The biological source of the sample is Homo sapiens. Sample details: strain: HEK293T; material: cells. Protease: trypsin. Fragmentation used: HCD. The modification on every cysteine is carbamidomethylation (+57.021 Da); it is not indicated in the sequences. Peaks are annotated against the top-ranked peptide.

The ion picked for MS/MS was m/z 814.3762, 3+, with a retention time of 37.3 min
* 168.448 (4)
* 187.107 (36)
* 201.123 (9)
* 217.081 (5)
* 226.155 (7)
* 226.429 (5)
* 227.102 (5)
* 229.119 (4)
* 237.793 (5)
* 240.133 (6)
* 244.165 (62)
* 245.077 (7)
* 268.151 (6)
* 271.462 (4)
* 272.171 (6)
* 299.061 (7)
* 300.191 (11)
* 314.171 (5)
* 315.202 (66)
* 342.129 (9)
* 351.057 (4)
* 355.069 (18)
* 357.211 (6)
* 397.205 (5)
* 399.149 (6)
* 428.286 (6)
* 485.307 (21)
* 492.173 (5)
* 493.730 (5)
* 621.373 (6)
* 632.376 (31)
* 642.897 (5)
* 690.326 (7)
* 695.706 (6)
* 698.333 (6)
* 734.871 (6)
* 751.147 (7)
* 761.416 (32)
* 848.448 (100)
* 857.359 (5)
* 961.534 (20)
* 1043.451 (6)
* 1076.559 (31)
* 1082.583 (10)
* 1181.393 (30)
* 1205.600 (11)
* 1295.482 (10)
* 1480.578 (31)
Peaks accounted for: y2 (244.17); y3 (315.20); y4 (428.29); y5 (485.31); y6 (632.38); y7 (761.42); y8 (848.45); y9 (961.53); y10 (1076.56); y11 (1205.60); b2 (187.11); b3 (300.19); b4 (357.21); b7 (698.33); b13 (1480.58); y2-H2O (226.16); LS internal (201.12); SE internal (217.08); PE internal (227.10); DL internal (229.12); ED internal (245.08); PED internal (342.13); LGPE internal (397.21); GPED internal (399.15)
Call: SVLGPEDFM[+15.9949]DEEDLSEFGIAPK (almost certain)
Modifications: oxidation on M9
Monoisotopic mass: 2440.0992 Da
Share of listed intensity explained: 75%
From protein: G patch domain-containing protein 1 (GPATCH1, Q9BRR8)
Protein positions: 87-108
Protein's organism: Homo sapiens
Order taken from the database: S1-V2, P5-D7, F8-E11, P21-K22